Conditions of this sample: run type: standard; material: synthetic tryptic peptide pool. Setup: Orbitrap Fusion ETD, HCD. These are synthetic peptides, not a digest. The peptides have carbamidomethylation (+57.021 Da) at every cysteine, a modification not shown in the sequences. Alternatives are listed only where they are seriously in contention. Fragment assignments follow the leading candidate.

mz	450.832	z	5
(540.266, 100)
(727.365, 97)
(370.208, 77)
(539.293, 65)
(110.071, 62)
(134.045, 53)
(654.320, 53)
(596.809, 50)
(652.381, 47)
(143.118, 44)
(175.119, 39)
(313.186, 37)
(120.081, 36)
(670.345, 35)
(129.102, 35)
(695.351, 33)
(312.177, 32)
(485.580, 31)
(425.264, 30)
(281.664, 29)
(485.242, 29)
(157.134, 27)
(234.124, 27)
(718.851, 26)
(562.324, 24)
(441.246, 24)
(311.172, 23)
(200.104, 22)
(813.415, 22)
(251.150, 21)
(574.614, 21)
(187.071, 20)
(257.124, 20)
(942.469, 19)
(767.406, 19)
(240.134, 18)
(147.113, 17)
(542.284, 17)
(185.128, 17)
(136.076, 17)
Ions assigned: y1 at 175.119, y2 at 312.177, y3 at 425.264, y4 at 562.324, y4^2 at 281.664, y6 at 813.415, y7 at 942.469, y8^2 at 540.266, y9^2 at 596.809, y10^2 at 670.345, y11^2 at 727.365, y11^3 at 485.242, b2 at 185.128, b3 at 313.186, b4 at 370.208, b5 at 441.246, y11-NH3^2 at 718.851, a2 at 157.134, int. AN[Deamidated] at 187.071, int. AQ at 200.104, int. LH at 251.150, int. AQG at 257.124, H immonium at 110.071, F immonium at 120.081, y11^3 isotope at 485.580
Peptide: IAQGAAN[Deamidated]GINFLHENHHIHR
Est. probability: 0.95
Calculated monoisotopic mass: 2249.1202 Da
Intensity explained: 65%
Backbone bonds with an ion: 14 of 19
Precursor neutral mass: 2249.124 Da